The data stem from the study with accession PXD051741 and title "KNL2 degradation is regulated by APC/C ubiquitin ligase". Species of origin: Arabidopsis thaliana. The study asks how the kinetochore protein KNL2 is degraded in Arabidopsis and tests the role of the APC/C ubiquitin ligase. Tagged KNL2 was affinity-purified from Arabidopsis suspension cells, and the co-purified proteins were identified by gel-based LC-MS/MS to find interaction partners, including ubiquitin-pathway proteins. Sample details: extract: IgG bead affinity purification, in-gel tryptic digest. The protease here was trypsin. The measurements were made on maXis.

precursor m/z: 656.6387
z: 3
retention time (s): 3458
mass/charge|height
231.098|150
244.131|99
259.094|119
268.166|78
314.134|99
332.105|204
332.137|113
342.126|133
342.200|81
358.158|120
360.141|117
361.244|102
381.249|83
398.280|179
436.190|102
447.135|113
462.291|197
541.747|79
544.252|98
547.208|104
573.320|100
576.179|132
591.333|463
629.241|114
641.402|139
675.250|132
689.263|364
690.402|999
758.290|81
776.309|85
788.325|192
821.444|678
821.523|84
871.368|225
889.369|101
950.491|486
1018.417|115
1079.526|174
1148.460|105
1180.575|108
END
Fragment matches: 361.244 y3; 462.291 y4; 591.333 y5; 690.402 y6; 821.444 y7; 950.491 y8; 1079.526 y9; 1180.575 y10; 358.158 b3; 689.263 b6; 788.325 b7; 889.369 b8; 1018.417 b9; 573.320 y5-H2O; 871.368 b8-H2O; 231.098 internal-TE; 332.105 internal-DTD; 342.126 internal-TEE-H2O; 360.141 internal-TEE; 447.135 internal-DTDD
Proposed peptide: IEDTDDVTEEMVETTLK
Assignment confidence: 99%
Mass error: +0.7 ppm; Matched intensity: 71%; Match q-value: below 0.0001; Precursor neutral mass: 1966.894 Da